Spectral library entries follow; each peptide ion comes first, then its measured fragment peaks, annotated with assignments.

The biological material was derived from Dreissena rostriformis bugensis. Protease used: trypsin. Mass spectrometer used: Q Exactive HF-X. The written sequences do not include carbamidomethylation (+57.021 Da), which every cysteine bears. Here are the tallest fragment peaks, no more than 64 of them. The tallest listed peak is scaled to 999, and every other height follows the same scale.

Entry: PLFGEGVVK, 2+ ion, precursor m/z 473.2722
102.055  99 imm(E)
110.071  41
120.081  999 imm(F)
127.050  161
129.102  205 y1-H2O
130.087  67 y1-NH3
133.042  57
136.075  55
147.113  101 y1
155.045  153
165.102  31
172.072  157
175.119  252
183.149  359 a2
186.090  41
199.071  44
201.123  60
211.144  118 b2
226.154  36
227.066  38
231.113  96
235.107  42
244.165  141
245.075  51
246.182  62 y2
249.123  154
256.091  57
260.197  40
267.149  100
272.171  46
277.117  41
284.086  51
288.666  40
303.213  104
315.166  38
328.128  109
343.159  40 int GEGV
362.201  91
362.702  102
385.152  90
386.150  33
391.160  59 int FGEG
402.269  46 y4
416.297  138
419.714  32
420.219  66
462.235  66
475.232  72
475.732  135
484.736  36
490.228  39
561.298  40
576.327  193
588.335  63 y6
649.327  48
650.332  81
723.394  95
724.396  110
735.401  214 y7
838.420  85
839.426  149
848.480  74 y8
967.464  31
968.463  60
ID confidence: probable, 95%

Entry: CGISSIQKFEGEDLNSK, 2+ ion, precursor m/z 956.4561
101.071  131 imm(Q)
110.071  137
126.055  135
129.102  550 y1-H2O
130.066  169
130.086  209 y1-NH3
138.055  230
147.112  386 y1
159.092  265
175.120  213
204.087  205
210.026  161
215.157  178
216.098  176
218.060  482 b2
234.146  362 y2
240.134  121 int GIS-H2O
244.166  177
257.160  165 int QK
258.145  298 int GIS
275.171  229
303.148  254 a3
317.141  216
331.141  604 b3
348.189  355 y3
376.219  338
400.164  214 b4-H2O
409.864  187
418.176  173 b4
461.273  401 y4
487.198  177 b5-H2O
490.261  200
545.253  182
576.295  204 y5
591.310  297
600.281  171 b6-H2O
631.292  119
644.317  321
762.364  292 y7
763.376  220
791.386  389 y14^2
810.853  127
871.377  160
891.412  250 y8
920.427  305
930.426  115
934.451  136
938.949  177
947.452  542 precursor-H2O^2
947.946  999 precursor-NH3^2
1038.474  454 y9
1048.483  324
1135.520  276
1150.561  154 b10
1166.573  349 y10
1277.595  279 y11-NH3
1293.584  148
1294.615  367 y11
1321.600  327
1336.605  128 b12
1422.652  211
1536.679  164
1537.679  182
1581.753  199 y14
ID confidence: secure, 99%

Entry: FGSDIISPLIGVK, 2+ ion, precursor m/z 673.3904
120.081  370 imm(F)
129.102  79 y1-H2O
130.086  49 y1-NH3
136.076  82
147.112  47 y1
159.091  33
169.134  78
171.112  41
175.119  152
177.102  43 a2
181.097  56
183.149  37
185.093  146
187.145  99
195.076  77
197.128  70
199.107  49
199.180  42
201.123  87
205.097  164 b2
213.087  196
215.138  93
227.175  37
260.088  42 int GSD
270.108  50
271.176  32
278.113  83
288.203  999
292.129  45 b3
294.181  42
296.124  797
298.176  64 int ISP
303.203  111 y3
312.191  49
314.134  554
381.210  37
389.145  46 b4-H2O
391.195  85
399.222  57
407.156  165 b4
409.208  288
411.260  34 int IISP
416.286  69 y4
427.219  115
474.234  37
475.216  54
483.257  117
492.241  97 a5
500.283  96
520.236  37 b5
540.300  63
626.422  192 y6
647.347  52
704.371  312
713.456  290 y7
805.419  674
826.539  248 y8
918.504  830
939.621  39 y9
1031.590  172
1054.640  52 y10
1132.632  80
1141.680  32 y11
1198.695  32 y12
ID confidence: secure, 99%

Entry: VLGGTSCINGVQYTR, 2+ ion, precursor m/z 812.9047
101.071  13 imm(Q)
123.988  17
129.102  73
133.043  14 imm(C(cam))
136.075  17 imm(Y)
147.113  53
175.119  49 y1
178.053  25
185.165  138 a2
204.135  38
210.025  273
212.021  14
213.160  73 b2
216.098  20 int GGT
226.118  14
227.103  22
227.176  15
239.150  17
244.129  13
258.146  29
270.182  14 b3
276.167  25 y2
283.177  50
284.197  20
285.118  17
286.140  364
297.156  15
301.187  999
311.172  14
315.166  13
354.203  39
361.208  13
371.229  48
396.262  25
397.272  13
399.224  446
414.271  182
439.230  41 y3
467.286  19
484.313  65
512.308  89
527.355  39
567.288  71 y4
609.367  14
610.362  16
666.361  21 y5
691.357  30
697.462  29
723.378  68 y6
756.462  49
794.472  13
837.421  169 y7
869.548  19
870.551  20
932.962  170
937.453  16
950.504  78 y8
1110.534  67 y9
1174.578  23
1197.568  91 y10
1255.561  17
1298.623  23 y11
1355.651  19
1412.657  106 y13
ID confidence: secure, 99%